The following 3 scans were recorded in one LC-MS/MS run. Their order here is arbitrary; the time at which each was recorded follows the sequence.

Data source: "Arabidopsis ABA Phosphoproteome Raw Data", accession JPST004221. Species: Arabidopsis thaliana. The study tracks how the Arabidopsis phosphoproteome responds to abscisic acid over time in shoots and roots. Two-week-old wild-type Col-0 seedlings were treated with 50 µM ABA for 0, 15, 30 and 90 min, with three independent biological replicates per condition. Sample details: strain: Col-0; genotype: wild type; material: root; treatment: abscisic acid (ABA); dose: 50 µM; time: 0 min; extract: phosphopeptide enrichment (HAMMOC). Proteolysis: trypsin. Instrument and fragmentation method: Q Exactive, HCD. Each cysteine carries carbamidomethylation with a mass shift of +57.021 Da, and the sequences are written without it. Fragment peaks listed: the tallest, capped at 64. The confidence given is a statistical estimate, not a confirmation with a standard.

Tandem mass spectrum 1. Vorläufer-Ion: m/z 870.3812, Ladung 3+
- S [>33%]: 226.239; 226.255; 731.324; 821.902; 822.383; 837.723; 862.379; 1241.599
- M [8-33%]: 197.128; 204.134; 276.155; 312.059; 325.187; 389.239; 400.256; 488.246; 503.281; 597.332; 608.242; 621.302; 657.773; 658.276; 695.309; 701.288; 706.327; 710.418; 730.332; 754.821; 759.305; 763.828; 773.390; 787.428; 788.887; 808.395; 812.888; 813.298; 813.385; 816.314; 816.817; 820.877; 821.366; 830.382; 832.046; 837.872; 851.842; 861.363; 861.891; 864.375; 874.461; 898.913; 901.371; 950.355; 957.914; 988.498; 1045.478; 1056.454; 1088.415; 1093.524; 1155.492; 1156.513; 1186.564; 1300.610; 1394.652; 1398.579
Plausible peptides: {"AGESSHEDHHQVSDDAVLGAS[Phospho]PVGK": 0.99}
What each peak is:
- 837.723: prec-H3PO4 3+
- 851.842: b_16 2+
- 901.371: b_17 2+
- 608.242: b_11 2+
- 400.256: y_4
- 658.276: b_12 2+ 13C
- 957.914: b_18 2+
- 950.355: b_9
- 813.298: b_8
- 204.134: y_2
- 657.773: b_12 2+
- 808.395: y_8
- 864.375: prec-H2O 3+
- 830.382: y_16 2+
- 710.418: y_8-H3PO4
- 1394.652: y_14
- 597.332: y_7-H3PO4
- 816.314: b_15 2+
- 1056.454: b_21-H3PO4 2+
- 701.288: b_13 2+
- 695.309: y_7
- 898.913: y_17 2+
- 1093.524: y_11
tR = 40.8 min

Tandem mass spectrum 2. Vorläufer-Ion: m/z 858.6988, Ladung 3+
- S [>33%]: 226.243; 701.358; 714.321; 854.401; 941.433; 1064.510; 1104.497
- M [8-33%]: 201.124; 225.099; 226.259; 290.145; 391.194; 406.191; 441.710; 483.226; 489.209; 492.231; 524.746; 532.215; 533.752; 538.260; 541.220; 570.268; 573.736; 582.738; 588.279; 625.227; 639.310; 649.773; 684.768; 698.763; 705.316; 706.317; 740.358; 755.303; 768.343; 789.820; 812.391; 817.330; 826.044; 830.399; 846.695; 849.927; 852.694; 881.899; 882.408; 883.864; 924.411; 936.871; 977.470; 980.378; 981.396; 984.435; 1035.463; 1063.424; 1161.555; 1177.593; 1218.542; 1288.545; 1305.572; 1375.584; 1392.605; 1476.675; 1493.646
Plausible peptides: {"HSYTVGS[Phospho]PATTSSNYSNTTFTDR": 0.99}
What each peak is:
- 941.433: y_8
- 714.321: b_7-H3PO4
- 854.401: y_7
- 1104.497: y_9
- 639.310: y_5
- 882.408: b_9-H3PO4
- 1218.542: y_10
- 740.358: y_6
- 1305.572: y_11
- 817.330: b_15 2+
- 538.260: y_4
- 1063.424: b_10-H2O
- 391.194: y_3
- 406.191: b_8-H3PO4 2+
- 1392.605: y_12
- 588.279: b_5
- 582.738: b_11-H2O 2+
- 1493.646: y_13
- 492.231: b_10-H3PO4 2+
- 852.694: prec-H2O 3+
- 541.220: b_10 2+
- 225.099: b_2
- 826.044: prec-H3PO4 3+
- 881.899: y_16 2+
- 441.710: b_9-H3PO4 2+
- 570.268: b_5-H2O
- 201.124: TV internal
- 290.145: y_2
- 1375.584: y_12-NH3
- 924.411: y_8-NH3
- 489.209: b_4
- 768.343: b_15-H3PO4 2+
- 532.215: b_10-H2O 2+
- 1288.545: y_11-NH3
tR = 60.6 min

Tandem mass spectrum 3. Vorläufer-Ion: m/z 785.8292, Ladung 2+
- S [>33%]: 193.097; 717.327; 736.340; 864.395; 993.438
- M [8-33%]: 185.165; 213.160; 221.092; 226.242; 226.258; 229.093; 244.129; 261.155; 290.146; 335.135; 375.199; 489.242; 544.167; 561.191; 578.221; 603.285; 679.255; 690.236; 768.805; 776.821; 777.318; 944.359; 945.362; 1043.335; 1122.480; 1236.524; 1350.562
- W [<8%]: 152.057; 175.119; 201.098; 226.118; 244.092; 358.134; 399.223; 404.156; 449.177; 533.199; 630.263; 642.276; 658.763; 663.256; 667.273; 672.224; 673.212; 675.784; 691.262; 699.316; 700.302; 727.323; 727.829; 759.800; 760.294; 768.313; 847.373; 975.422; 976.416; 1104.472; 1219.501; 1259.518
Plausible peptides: {"GYNNEEFNNNNNK": 0.99}
What each peak is:
- 864.395: y_7
- 993.438: y_8
- 193.097: a_2
- 717.327: y_6
- 777.318: prec-NH3 2+
- 1122.480: y_9
- 1236.524: y_10
- 603.285: y_5
- 221.092: b_2
- 489.242: y_4
- 578.221: b_5
- 261.155: y_2
- 229.093: NN internal
- 375.199: y_3
- 776.821: prec-H2O 2+
- 335.135: b_3
- 561.191: b_5-NH3
- 1350.562: y_11
- 244.129: y_2-NH3
- 690.236: b_6-NH3
- 667.273: y_11-NH3 2+
- 976.416: y_8-NH3
- 358.134: NNE internal
- 1219.501: y_10-NH3
- 700.302: y_6-NH3
- 847.373: y_7-NH3
- 675.784: y_11 2+
- 244.092: NE internal
- 449.177: b_4
- 975.422: y_8-H2O
- 201.098: NN-CO internal
- 1104.472: y_9-H2O
tR = 23.8 min